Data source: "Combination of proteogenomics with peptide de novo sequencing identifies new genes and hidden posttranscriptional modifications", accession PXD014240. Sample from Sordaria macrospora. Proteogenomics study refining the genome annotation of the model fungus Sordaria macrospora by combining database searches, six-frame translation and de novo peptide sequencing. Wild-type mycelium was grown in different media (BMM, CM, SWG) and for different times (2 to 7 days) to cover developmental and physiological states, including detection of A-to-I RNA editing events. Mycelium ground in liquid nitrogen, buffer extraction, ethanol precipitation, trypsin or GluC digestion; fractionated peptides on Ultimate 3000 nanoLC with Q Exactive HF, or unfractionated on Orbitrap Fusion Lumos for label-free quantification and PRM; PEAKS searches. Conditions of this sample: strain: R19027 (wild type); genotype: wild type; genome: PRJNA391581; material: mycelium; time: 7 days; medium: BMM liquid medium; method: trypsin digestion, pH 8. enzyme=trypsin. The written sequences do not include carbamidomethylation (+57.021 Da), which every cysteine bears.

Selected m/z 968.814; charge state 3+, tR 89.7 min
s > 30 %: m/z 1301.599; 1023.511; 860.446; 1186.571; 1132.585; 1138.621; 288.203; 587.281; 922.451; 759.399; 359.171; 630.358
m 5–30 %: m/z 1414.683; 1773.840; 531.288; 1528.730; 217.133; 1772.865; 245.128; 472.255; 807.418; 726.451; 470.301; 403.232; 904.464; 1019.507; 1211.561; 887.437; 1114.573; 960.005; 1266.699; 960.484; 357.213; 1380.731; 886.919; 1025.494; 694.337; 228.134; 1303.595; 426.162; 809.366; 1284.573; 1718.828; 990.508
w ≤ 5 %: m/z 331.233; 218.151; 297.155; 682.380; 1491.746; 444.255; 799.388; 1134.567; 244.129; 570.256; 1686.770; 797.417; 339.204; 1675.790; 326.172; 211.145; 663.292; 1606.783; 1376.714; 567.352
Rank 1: IDKISSYDPLPFNLDYYTEVQDLR - 0.99
Modified residues: none
Chemical formula: C133H198N30O43
Theoretical neutral mass: 2903.4229 Da
Intensity explained: 78%
Order taken from the database: I1-K3, S5-Y7, L23-R24
What each peak is: y10 at 1301.599; y8 at 1023.511; y7 at 860.446; y9 at 1186.571; b10 at 1132.585; y2 at 288.203; internal-PFNLD at 587.281; b8 at 922.451; y6 at 759.399; internal-PFN at 359.171; y5 at 630.358; y11 at 1414.683; y4 at 531.288; y12 at 1528.730; internal-PF-CO at 217.133; y14 at 1772.865; internal-PF at 245.128; internal-LPFN at 472.255; b7 at 807.418; b4 at 470.301; y3 at 403.232; b9 at 1019.507; b10-H2O at 1114.573; b3 at 357.213; y14^2+ at 886.919; internal-NL at 228.134; y10-NH3 at 1284.573; internal-DK at 244.129; b3-H2O at 339.204; y13 at 1675.790; internal-DPL at 326.172; internal-PL at 211.145; b12 at 1376.714